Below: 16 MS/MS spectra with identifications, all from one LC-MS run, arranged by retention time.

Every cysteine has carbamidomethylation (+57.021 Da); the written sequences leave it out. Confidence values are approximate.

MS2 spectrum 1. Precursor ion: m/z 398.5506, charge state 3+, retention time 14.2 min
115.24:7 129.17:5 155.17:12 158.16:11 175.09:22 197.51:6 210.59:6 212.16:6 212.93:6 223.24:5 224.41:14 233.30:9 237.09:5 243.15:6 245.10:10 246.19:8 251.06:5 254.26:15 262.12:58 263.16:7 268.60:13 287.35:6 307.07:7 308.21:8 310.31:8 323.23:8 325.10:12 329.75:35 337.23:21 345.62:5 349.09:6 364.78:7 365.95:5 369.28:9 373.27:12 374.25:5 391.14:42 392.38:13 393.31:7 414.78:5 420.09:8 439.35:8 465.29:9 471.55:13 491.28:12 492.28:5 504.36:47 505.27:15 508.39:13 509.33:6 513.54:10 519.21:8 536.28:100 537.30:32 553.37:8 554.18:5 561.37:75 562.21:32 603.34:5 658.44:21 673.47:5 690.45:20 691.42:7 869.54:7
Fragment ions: 175.09 y_1, 262.12 y_2, 391.14 y_3, 504.36 y_4, 561.37 y_5, 658.44 y_6, 329.75 y_6²⁺, 869.54 y_8, 513.54 y_9²⁺, 325.10 b_3, 536.28 b_5, 268.60 b_5²⁺, 690.45 b_7, 345.62 b_7²⁺, 158.16 y_1-NH3, 245.10 y_2-NH3, 373.27 y_3-H2O, 308.21 b_3-NH3 or b_6-H2O²⁺, 505.27 y_4+i, 537.30 b_5+i, 562.21 y_5+i, 691.42 b_7+i
Best candidate: APRPNPGLESR
Confidence: firm, 99%

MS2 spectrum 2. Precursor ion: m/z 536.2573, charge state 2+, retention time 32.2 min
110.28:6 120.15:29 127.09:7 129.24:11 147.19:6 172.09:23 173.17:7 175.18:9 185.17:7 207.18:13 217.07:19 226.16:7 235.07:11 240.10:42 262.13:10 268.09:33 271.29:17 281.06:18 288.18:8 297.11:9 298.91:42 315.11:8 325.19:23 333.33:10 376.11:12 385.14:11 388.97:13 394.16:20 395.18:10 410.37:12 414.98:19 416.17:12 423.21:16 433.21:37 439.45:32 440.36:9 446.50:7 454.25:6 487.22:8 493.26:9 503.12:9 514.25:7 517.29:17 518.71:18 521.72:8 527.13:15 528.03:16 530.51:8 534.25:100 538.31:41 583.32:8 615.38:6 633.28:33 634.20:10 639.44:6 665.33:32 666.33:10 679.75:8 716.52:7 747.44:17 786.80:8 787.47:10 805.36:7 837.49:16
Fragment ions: 147.19 y_1, 262.13 y_2, 376.11 y_3, 433.21 y_4, 534.25 y_5, 633.28 y_6, 747.44 y_7, 268.09 b_3, 325.19 b_4, 538.31 b_6, 639.44 b_7, 517.29 y_5-NH3, 615.38 y_6-H2O, 240.10 a_3, 297.11 a_4, 527.13 precursor-H2O²⁺, 634.20 y_6+i
Best candidate: [-17.0265]-QGVGNVTGNDK
Confidence: firm, 99%

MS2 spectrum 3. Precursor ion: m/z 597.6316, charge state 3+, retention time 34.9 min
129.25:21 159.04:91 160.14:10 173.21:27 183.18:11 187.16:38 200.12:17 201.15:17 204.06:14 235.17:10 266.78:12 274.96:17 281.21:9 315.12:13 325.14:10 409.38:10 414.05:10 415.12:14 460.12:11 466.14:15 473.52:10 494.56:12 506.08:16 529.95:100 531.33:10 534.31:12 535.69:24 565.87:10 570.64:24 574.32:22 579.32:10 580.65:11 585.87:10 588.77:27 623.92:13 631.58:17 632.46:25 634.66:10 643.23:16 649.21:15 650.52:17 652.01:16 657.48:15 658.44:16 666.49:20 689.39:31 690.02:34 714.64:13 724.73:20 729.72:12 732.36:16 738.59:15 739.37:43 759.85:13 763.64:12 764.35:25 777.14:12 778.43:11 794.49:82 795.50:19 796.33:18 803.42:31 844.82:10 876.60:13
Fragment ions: 204.06 y_2, 534.31 y_6, 649.21 y_7, 876.60 y_9, 574.32 y_12²⁺, 689.39 y_14²⁺, 187.16 b_2, 315.12 b_3, 794.49 b_16²⁺, 159.04 a_2, 460.12 y_14³⁺ or y_5-NH3
Best candidate: SVQVDDSAIVKDGSGEGK
Confidence: firm, 99%

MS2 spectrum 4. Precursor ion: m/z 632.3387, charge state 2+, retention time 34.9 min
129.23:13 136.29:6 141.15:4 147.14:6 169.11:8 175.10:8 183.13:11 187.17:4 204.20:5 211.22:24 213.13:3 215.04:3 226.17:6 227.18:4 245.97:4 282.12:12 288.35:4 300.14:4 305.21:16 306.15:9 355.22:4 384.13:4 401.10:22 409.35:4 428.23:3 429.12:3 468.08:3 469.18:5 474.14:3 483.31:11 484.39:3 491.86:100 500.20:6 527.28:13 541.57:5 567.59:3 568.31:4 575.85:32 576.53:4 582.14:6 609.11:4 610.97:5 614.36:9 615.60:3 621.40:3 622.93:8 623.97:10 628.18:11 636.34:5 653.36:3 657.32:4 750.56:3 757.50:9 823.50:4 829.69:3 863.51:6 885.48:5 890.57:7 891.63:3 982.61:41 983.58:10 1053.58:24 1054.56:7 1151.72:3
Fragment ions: 175.10 y_1, 401.10 y_3, 500.20 y_4, 628.18 y_5, 757.50 y_6, 885.48 y_7, 982.61 y_8, 491.86 y_8²⁺, 1053.58 y_9, 527.28 y_9²⁺, 575.85 y_10²⁺, 211.22 b_2, 282.12 b_3, 636.34 b_6, 863.51 b_8, 384.13 y_3-NH3, 183.13 a_2, 983.58 y_8+i, 1054.56 y_9+i
Best candidate: LPAPQEQVPER
Confidence: firm, 99%

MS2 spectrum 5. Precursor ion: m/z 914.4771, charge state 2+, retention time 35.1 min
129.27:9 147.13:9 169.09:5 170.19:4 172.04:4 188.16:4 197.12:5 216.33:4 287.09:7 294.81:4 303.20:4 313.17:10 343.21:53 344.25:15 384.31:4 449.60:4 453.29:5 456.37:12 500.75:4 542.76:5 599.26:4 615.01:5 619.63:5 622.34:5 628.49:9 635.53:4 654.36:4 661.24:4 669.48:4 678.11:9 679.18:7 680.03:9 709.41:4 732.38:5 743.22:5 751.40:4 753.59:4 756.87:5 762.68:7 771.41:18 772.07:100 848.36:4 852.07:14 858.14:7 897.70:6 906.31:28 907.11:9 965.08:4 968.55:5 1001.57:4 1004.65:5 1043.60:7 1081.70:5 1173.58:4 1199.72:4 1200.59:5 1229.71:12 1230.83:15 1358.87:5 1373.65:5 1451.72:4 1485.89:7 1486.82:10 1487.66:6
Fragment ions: 147.13 y_1, 343.21 y_3, 456.37 y_4, 1043.60 y_10, 1229.71 y_12, 771.41 y_15²⁺, 172.04 b_2, 287.09 b_3, 384.31 b_4, 599.26 b_6, 709.41 y_7-H2O, 453.29 b_5-H2O, 628.49 b_13-H2O²⁺ or a_7, 906.31 precursor-NH3²⁺
Best candidate: NGDPSKGETNTATVLPVK
Confidence: firm, 99%

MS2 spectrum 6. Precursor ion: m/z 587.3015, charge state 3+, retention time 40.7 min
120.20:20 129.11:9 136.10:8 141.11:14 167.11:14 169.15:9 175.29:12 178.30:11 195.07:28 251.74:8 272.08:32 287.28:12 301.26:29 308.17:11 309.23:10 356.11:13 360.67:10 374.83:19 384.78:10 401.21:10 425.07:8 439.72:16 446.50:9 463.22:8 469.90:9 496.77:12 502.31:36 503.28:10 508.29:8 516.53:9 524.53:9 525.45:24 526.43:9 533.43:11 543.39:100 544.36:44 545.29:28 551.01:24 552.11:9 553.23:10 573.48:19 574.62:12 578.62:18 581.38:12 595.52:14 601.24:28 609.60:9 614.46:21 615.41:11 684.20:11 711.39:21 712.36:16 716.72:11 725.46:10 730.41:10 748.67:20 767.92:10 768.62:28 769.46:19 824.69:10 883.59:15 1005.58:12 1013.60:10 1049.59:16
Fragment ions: 175.29 y_1, 446.50 y_4, 543.39 y_5, 272.08 y_5²⁺, 614.46 y_6, 711.39 y_7, 768.62 y_8, 384.78 y_8²⁺, 883.59 y_9, 195.07 b_2, 308.17 b_3, 502.31 b_5, 251.74 b_5²⁺, 601.24 b_6, 301.26 b_6²⁺, 374.83 b_7²⁺, 496.77 b_9²⁺, 1049.59 b_10, 609.60 b_12²⁺, 730.41 b_7-H2O, 167.11 a_2, 525.45 b_10²⁺ or y_5-H2O, 120.20 immonium F, 503.28 b_5+i, 544.36 y_5+i, 615.41 y_6+i
Best candidate: GHLGHVFEDGPAPTGLR
Confidence: firm, 99%

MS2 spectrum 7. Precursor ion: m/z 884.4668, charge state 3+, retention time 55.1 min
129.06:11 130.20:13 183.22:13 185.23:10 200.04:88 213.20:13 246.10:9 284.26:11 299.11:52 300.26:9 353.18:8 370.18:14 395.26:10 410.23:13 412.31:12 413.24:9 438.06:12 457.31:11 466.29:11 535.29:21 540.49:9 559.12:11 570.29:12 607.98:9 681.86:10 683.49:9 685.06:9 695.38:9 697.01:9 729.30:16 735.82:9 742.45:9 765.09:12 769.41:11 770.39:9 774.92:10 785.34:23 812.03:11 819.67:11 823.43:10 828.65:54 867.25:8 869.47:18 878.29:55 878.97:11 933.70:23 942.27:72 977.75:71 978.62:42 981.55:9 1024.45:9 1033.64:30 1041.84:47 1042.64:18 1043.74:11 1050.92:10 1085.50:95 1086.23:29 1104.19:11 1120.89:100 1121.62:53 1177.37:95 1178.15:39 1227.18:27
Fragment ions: 246.10 y_2, 729.30 y_13²⁺, 828.65 y_15²⁺, 878.29 y_16²⁺, 942.27 y_17²⁺, 977.75 y_18²⁺, 1041.84 y_19²⁺, 1085.50 y_20²⁺, 1120.89 y_21²⁺, 1177.37 y_22²⁺, 785.34 y_22³⁺, 200.04 b_2, 299.11 b_3, 412.31 b_4, 570.29 b_6, 742.45 y_6-NH3, 395.26 b_4-NH3, 769.41 b_8 or b_15²⁺
Best candidate: AQVIASQAQVQANEVALNGVREEAR
Confidence: firm, 99%

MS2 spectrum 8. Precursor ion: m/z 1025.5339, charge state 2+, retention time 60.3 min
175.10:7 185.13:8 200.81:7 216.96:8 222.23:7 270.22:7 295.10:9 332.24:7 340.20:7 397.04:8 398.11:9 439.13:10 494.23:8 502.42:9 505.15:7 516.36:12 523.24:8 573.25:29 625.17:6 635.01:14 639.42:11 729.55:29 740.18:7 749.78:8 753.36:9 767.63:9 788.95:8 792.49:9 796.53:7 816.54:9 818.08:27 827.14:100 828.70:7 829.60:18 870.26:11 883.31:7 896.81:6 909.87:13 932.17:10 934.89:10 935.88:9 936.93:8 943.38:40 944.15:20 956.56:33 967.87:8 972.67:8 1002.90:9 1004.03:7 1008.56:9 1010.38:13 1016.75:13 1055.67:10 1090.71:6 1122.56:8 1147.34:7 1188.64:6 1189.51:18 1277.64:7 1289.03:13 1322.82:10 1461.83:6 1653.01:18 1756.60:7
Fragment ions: 332.24 y_3, 516.36 y_5, 573.25 y_6, 729.55 y_8, 956.56 y_10, 1055.67 y_11, 1653.01 y_17, 827.14 y_17²⁺, 270.22 b_3, 398.11 b_5, 818.08 y_17-H2O²⁺, 753.36 a_9, 1016.75 precursor-H2O²⁺
Best candidate: GPDGAPQGTTLVNIGVGPSNAK
Confidence: good, 90%

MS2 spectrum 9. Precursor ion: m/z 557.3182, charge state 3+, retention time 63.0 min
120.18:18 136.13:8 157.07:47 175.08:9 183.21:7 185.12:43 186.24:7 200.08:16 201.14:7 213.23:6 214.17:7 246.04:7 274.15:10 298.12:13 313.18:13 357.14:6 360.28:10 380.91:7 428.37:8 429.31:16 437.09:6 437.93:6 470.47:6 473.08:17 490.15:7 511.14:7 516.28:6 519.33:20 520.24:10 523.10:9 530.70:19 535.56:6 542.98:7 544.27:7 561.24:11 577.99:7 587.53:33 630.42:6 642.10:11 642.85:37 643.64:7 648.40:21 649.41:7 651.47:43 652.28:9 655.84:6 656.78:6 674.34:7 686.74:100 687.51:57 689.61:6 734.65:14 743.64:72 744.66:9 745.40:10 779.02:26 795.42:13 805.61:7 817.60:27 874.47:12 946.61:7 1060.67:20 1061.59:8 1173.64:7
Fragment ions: 360.28 y_3, 817.60 y_8, 946.61 y_9, 1060.67 y_10, 530.70 y_10²⁺, 1173.64 y_11, 587.53 y_11²⁺, 651.47 y_12²⁺, 743.64 y_14²⁺, 779.02 y_15²⁺, 185.12 b_2, 298.12 b_3, 655.84 b_13²⁺, 734.65 y_14-H2O²⁺, 157.07 a_2, 686.74 y_13²⁺ or y_7, 1061.59 y_10+i
Best candidate: LAIAQINEMGGVLGRK
Confidence: firm, 99%

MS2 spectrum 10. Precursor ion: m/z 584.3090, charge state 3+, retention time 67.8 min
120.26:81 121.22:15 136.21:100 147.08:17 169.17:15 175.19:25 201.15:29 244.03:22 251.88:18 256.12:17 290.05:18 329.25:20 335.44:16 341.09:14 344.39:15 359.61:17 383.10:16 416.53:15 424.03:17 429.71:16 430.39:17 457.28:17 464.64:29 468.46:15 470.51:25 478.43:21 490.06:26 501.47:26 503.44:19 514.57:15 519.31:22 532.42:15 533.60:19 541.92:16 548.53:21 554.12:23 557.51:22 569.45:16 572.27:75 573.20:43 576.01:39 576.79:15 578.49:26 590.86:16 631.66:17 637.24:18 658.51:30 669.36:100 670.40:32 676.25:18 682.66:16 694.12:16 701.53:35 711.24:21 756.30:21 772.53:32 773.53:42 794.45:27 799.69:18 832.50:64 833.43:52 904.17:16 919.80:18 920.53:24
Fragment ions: 147.08 y_1, 430.39 y_4, 501.47 y_5, 572.27 y_6, 701.53 y_7, 772.53 y_8, 541.92 y_10²⁺, 329.25 b_3, 669.36 b_7, 335.44 b_7²⁺, 832.50 b_8, 578.49 precursor-H2O³⁺, 120.26 immonium F, 136.21 immonium Y, 670.40 b_7+i
Best candidate: RATPGADYFAEAAAIVK
Confidence: firm, 99%

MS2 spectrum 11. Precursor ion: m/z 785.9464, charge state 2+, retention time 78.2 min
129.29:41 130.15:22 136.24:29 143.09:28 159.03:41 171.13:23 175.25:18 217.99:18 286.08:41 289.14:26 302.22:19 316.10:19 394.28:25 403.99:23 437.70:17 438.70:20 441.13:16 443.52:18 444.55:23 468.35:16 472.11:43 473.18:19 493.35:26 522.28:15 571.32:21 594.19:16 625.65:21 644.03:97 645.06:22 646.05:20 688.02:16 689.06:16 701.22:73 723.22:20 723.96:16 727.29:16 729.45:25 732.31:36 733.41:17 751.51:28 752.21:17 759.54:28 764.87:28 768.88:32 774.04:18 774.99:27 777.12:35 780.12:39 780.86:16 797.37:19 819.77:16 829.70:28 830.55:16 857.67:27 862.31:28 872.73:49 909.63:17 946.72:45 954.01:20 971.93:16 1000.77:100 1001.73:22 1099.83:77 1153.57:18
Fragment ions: 217.99 y_2, 289.14 y_3, 759.54 y_7, 872.73 y_8, 1000.77 y_9, 1099.83 y_10, 701.22 y_12²⁺, 171.13 b_2, 286.08 b_3, 472.11 b_4, 571.32 b_5, 1153.57 b_10, 909.63 b_8-H2O, 143.09 a_2, 777.12 precursor-H2O²⁺, 159.03 immonium W, 1001.73 y_9+i
Best candidate: AVDWVKLDLLEAAK
Confidence: firm, 99%

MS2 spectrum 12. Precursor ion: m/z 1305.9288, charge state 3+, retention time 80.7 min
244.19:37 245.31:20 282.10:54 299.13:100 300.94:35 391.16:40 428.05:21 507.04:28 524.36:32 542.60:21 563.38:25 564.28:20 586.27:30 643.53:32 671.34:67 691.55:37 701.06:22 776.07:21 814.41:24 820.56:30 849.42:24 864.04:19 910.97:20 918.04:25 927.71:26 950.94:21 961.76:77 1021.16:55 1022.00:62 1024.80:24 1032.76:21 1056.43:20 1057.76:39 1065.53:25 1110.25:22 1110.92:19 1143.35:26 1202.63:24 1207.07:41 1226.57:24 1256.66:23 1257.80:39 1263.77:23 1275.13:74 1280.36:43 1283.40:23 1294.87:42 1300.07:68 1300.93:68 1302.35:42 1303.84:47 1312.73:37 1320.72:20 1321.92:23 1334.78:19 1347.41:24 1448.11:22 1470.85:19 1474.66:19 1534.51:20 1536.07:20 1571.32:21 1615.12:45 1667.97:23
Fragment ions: 244.19 y_2, 391.16 y_3, 563.38 y_5, 691.55 y_6, 820.56 y_7, 1021.16 y_19²⁺, 1320.72 y_25²⁺, 1536.07 y_29²⁺, 1571.32 y_30²⁺, 1615.12 y_31²⁺, 299.13 b_3, 1474.66 y_14-NH3, 671.34 b_6-NH3, 282.10 y_5²⁺ or b_3-NH3, 1448.11 b_28-NH3²⁺ or b_28-H2O²⁺, 1300.07 precursor-H2O³⁺
Best candidate: QGIQNFSADEADEVAGKDPDYSSADLSTAIEQGDFPK
Confidence: good, 90%

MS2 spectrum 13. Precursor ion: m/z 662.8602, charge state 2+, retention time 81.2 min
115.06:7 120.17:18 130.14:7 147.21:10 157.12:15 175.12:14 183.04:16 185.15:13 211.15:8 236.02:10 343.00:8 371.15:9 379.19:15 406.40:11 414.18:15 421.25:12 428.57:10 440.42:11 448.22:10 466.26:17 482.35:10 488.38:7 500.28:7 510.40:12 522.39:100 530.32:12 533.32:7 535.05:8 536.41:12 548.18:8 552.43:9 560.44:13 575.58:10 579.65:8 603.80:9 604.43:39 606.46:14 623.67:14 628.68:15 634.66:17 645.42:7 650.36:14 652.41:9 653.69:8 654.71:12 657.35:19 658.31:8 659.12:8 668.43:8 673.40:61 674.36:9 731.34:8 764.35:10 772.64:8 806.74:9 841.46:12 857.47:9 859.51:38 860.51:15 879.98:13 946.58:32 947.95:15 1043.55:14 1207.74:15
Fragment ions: 147.21 y_1, 673.40 y_6, 772.64 y_7, 859.51 y_8, 946.58 y_9, 1043.55 y_10, 522.39 y_10²⁺, 379.19 b_4, 466.26 b_5, 652.41 b_7, 130.14 y_1-NH3, 841.46 y_8-H2O, 448.22 b_5-H2O, 674.36 y_6+i, 860.51 y_8+i
Best candidate: [-17.0265]-QGLPSSVGENLLK
Confidence: firm, 98%

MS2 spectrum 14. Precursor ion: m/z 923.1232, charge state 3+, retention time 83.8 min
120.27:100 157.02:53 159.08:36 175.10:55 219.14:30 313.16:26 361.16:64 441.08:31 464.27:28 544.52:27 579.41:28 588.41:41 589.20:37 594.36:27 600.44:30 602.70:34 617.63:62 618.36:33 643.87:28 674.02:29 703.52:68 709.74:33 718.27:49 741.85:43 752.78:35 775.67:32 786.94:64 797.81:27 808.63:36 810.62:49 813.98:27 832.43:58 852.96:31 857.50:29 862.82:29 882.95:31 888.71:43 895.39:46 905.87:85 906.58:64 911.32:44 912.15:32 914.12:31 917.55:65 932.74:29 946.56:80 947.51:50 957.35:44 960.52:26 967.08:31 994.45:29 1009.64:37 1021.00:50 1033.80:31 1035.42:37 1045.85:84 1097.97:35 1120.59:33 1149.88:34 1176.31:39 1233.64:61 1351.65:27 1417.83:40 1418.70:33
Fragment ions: 175.10 y_1, 361.16 y_3, 588.41 y_6, 703.52 y_7, 832.43 y_8, 946.56 y_9, 1045.85 y_10, 888.71 b_8, 1233.64 b_11, 674.02 b_12²⁺, 1417.83 b_13, 709.74 b_13²⁺, 600.44 b_6-NH3, 617.63 b_11²⁺ or b_6, 917.55 precursor-H2O³⁺, 120.27 immonium F, 947.51 y_9+i, 1418.70 b_13+i
Best candidate: AIFLGDDRTDEIAFASVNEDGGISVR
Confidence: firm, 99%

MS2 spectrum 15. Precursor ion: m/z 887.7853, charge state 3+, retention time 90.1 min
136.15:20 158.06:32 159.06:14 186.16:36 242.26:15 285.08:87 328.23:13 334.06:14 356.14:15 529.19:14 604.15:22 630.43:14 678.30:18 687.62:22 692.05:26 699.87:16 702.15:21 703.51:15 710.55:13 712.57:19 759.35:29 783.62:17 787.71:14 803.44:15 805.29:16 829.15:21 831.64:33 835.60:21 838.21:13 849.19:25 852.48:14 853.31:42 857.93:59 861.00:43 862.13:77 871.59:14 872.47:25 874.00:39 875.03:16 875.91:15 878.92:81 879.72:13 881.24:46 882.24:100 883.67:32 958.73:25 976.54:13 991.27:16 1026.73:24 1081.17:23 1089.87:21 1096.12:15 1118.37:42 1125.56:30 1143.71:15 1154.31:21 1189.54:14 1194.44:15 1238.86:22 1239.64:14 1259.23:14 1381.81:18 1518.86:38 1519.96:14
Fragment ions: 1125.56 y_9, 1381.81 y_12, 1518.86 y_13, 958.73 y_17²⁺, 1089.87 y_19²⁺, 1118.37 y_20²⁺, 1189.54 y_22²⁺, 1238.86 y_23²⁺, 186.16 b_2, 285.08 b_3, 356.14 b_4, 803.44 b_9, 1143.71 b_12, 878.92 b_18²⁺, 871.59 y_15-H2O²⁺, 158.06 a_2, 328.23 a_4, 882.24 precursor-H2O³⁺, 136.15 immonium Y, 1519.96 y_13+i
Best candidate: NAVAAGFDGVQIHAANGYLLDEFIR
Confidence: firm, 99%

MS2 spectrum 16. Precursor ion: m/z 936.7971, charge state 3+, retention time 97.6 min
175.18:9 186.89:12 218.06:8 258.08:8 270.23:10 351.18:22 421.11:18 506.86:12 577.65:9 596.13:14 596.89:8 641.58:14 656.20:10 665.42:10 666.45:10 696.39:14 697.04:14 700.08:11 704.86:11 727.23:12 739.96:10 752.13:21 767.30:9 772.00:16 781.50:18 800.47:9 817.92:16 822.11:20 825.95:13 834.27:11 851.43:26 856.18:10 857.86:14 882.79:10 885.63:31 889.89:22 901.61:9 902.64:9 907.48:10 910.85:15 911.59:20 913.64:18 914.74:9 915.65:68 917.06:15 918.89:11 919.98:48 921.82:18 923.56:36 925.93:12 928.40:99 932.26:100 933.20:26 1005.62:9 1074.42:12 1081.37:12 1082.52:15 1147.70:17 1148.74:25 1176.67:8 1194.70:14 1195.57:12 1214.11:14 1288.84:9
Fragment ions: 175.18 y_1, 665.42 y_6, 851.43 y_7, 1081.37 y_9, 258.08 b_2, 421.11 b_3, 1147.70 b_10, 1176.67 y_10-H2O, 915.65 y_17-H2O²⁺, 1194.70 y_10 or y_22²⁺
Best candidate: AWYAIAERDAPGLTVIDDWSAFGQR
Confidence: good, 90%

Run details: Organism of origin: Methylorubrum extorquens PA1. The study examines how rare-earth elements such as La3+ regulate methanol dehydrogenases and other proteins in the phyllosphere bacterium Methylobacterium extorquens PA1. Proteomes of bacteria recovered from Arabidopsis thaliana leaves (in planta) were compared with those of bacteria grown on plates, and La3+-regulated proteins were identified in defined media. Conditions of this sample: strain: PA1; material: bacterial cells; setting: in planta (Arabidopsis thaliana phyllosphere). Proteins were subjected to digestion with trypsin. Instrument: Orbitrap Fusion, HCD. MS2 resolution: low (0.5 m/z tolerance).